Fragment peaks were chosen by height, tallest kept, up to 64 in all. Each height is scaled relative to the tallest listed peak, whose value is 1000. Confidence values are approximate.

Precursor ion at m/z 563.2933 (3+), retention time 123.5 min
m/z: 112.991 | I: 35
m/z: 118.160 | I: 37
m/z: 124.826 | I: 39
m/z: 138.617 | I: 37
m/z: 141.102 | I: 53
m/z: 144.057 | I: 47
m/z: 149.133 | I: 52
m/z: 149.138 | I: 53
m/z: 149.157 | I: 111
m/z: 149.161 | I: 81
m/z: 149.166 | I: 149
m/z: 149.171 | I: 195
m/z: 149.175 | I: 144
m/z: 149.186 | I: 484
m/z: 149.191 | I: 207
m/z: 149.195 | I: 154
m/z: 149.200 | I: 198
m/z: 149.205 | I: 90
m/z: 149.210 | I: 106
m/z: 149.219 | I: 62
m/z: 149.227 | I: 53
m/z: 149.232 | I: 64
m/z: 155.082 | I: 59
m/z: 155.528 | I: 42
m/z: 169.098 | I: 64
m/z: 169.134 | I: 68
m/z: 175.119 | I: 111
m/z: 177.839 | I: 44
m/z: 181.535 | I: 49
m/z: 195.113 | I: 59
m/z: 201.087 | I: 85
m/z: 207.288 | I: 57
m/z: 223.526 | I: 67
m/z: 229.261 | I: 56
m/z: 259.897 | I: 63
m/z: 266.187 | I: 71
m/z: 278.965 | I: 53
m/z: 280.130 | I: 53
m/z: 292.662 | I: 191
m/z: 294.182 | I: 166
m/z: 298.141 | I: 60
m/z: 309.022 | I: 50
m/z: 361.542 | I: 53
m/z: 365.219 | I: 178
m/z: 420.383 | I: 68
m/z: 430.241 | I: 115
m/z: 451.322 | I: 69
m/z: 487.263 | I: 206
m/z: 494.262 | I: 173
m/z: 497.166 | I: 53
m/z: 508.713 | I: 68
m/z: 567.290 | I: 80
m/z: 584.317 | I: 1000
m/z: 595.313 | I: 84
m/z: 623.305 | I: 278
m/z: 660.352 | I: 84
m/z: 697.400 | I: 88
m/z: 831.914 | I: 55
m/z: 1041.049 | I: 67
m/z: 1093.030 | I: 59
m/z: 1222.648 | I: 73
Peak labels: 175.119 is y1; 430.241 is y4; 487.263 is y5; 584.317 is y6; 292.662 is y6++; 697.400 is y7; 1222.648 is y12; 660.352 is y13++; 201.087 is b2; 298.141 is b3; 567.290 is y6-NH3; 280.130 is b3-H2O; 294.182 is internal PPV; 365.219 is internal APPV; 494.262 is internal PPVAE; 623.305 is internal PPVAEE
Plausible peptides:
  (+42.01)-ASPAPPVAEELPGPASR: 99%
Calculated monoisotopic mass: 1686.8577 Da; Intensity explained: 43%; Bond coverage: 9 of 16; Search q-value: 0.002; Protein: G-protein-signaling modulator 1 (Gpsm1, Q6IR34); Residues: 2-18; Precursor neutral mass: 1686.858 Da; Stretches of unproven order: A1-S2, P6-E10, P14-S16

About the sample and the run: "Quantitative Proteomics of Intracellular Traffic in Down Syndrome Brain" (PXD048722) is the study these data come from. The sample was sourced from Mus musculus. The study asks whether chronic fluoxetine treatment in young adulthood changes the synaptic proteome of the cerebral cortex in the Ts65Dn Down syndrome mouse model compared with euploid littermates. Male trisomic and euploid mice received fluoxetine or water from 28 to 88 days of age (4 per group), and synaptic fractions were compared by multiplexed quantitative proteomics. Experimental condition: strain: Ts65Dn x B6C3F1 offspring; material: cerebral cortex synaptic fraction; extract: Triton-insoluble synaptic fraction. Proteins were digested with trypsin. Source instrument: Orbitrap Fusion.